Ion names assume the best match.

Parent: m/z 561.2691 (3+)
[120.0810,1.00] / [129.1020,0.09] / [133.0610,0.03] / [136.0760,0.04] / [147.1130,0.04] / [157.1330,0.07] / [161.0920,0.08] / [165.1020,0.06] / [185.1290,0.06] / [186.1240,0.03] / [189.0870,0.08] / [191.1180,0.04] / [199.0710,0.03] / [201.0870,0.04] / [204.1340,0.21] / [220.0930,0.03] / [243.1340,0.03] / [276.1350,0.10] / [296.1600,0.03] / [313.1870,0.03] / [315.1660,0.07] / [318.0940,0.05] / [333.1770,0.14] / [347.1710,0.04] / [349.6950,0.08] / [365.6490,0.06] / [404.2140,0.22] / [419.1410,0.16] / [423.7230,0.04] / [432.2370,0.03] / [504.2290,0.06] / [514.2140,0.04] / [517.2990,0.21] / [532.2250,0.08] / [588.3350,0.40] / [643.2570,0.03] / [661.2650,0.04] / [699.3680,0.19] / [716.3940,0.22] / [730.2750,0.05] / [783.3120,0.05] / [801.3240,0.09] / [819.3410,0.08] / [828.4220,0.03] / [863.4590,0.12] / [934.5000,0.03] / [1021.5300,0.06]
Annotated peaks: 147.1130 = y1 +K, 204.1340 = y2 +G, 333.1770 = y3 +E, 404.2140 = y4 +A, 517.2990 = y5 +L, 588.3350 = y6 +A, 716.3940 = y7 +Q, 863.4590 = y8 +F, 432.2370 = y8++, 934.5000 = y9 +A, 1021.5300 = y10 +S, 189.0870 = b2 +TS, 419.1410 = b4 +DD, 532.2250 = b5 +I, 661.2650 = b6 +E, 819.3410 = b8 +SA, 129.1020 = y1-H2O, 186.1240 = y2-H2O, 315.1660 = y3-H2O, 699.3680 = y7-NH3, 349.6950 = y7-H2O++, 423.7230 = y8-NH3++, 514.2140 = b5-H2O, 643.2570 = b6-H2O, 801.3240 = b8-H2O, 161.0920 = a2, 504.2290 = a5, 157.1330 = int. AL-CO, 185.1290 = int. AL, 201.0870 = int. AE, 243.1340 = int. IE, 276.1350 = int. FQ, 313.1870 = int. QAL, 318.0940 = int. SDD, 347.1710 = int. AFQ, 120.0810 = imm F
Sequence: TSDDIESAFQALAEGK
ID confidence: very high, 99%
Formula: C71H112N18O29
Theoretical neutral mass: 1680.7843 Da
Matched intensity: 91%
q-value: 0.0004
Protein: Spectrin alpha chain, erythrocytic 1 (Spta1, P08032)
Residues: 2349-2364
Species: Mus musculus
Precursor neutral mass: 1680.785 Da
Order not fixed by the main ion series: T1-S2

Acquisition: Sample species: Mus musculus. Sample conditions: material: brain. The digesting enzyme was trypsin. Instrument | Q Exactive.